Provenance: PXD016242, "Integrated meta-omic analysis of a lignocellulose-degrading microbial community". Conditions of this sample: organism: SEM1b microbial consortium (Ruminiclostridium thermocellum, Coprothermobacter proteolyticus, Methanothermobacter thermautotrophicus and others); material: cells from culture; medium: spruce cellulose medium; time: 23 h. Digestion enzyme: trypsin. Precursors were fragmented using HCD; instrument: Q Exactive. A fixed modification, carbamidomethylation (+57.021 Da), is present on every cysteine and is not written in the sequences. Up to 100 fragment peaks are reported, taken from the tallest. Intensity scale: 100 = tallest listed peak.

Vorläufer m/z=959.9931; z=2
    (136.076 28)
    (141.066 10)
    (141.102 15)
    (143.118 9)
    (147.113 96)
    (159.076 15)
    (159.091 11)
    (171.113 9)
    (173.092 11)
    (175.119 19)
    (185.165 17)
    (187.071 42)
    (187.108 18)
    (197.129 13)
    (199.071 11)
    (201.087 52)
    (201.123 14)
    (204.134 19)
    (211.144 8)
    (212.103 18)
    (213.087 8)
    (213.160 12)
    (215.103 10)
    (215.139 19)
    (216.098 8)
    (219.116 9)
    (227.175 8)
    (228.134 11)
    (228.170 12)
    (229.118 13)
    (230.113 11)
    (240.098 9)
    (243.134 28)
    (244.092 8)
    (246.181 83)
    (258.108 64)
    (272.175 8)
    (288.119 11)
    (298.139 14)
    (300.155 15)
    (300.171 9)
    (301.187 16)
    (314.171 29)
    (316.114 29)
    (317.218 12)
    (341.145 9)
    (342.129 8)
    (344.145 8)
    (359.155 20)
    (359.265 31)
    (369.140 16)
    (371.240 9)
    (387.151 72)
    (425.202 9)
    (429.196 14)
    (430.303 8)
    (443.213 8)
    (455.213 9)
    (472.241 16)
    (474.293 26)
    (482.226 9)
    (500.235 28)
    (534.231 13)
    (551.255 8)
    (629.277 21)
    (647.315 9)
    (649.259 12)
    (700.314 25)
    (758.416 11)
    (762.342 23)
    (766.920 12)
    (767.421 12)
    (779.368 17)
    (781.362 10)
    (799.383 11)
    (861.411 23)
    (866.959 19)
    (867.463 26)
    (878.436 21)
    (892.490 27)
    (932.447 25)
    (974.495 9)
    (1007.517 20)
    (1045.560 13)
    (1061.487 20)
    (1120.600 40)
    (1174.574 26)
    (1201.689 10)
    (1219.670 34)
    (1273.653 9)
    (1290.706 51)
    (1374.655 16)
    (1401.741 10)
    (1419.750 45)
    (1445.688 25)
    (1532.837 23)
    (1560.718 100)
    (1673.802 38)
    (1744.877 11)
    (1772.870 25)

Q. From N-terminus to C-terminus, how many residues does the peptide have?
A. The peptide is 17 residues long.

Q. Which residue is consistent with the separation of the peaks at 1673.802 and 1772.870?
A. Observed difference: 99.068. Matching residue: valine (V). Residue mass: 99.068.

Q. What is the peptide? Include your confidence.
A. ADAELQ[+0.9840]AVIDRFDDIVK
Est. probability: 99%

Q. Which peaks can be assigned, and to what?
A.
- y1+, 147.113
- y2+, 246.181
- y3+, 359.265
- y4+, 474.293
- y7+, 892.490
- y8+, 1007.517
- y9+, 1120.600
- y10+, 1219.670
- y11+, 1290.706
- y12+, 1419.750
- y13+, 1532.837
- y13++, 766.920
- y15++, 866.959
- b2+, 187.071
- b3+, 258.108
- b4+, 387.151
- b5+, 500.235
- b6+, 629.277
- b7+, 700.314
- b8+, 799.383
- b13+, 1445.688
- b14+, 1560.718
- b15+, 1673.802
- b16+, 1772.870
- y2-H2O+, 228.170
- y12-H2O+, 1401.741
- b3-H2O+, 240.098
- b4-H2O+, 369.140
- b5-H2O+, 482.226
- a2+, 159.076
- a3+, 230.113
- a4+, 359.155
- a5+, 472.241
- a16+, 1744.877
- internal-AV-CO, 143.118
- internal-AV, 171.113
- internal-AE-CO, 173.092
- internal-VI-CO, 185.165
- internal-AE, 201.087
- internal-ID-CO, 201.123
- internal-VI, 213.160
- internal-EL-CO, 215.139
- internal-ID, 229.118
- internal-EL, 243.134
- internal-Q[+0.9840]AV, 300.155
- internal-AEL, 314.171
- internal-DAE, 316.114
- internal-DDI, 344.145
- internal-DAEL, 429.196
- internal-AELQ[+0.9840], 443.213
- internal-DRFD, 534.231
- y13++ 13C, 767.421
- y15++ 13C, 867.463

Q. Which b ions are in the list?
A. b2, b3, b4, b5, b6, b7, b8, b13, b14, b15 and b16.